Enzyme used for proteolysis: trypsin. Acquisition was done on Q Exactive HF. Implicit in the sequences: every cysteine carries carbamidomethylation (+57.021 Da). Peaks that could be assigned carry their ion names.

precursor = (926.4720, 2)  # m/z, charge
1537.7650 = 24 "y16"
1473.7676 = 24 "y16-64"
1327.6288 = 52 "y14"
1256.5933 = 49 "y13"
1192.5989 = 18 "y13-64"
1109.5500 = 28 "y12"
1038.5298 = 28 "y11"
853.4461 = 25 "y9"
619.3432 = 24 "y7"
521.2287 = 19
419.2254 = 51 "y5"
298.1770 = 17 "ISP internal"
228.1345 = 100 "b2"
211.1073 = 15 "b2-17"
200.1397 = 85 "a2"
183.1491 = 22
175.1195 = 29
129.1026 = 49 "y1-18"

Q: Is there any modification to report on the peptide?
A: Yes, as follows: oxidation on M7.

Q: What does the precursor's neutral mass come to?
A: 1850.929 Da, found by subtracting 1.00728 from the m/z and multiplying the difference by 2.

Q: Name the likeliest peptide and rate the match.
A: NISPLAM[Oxidation]ANAYATVASGGK, 0.99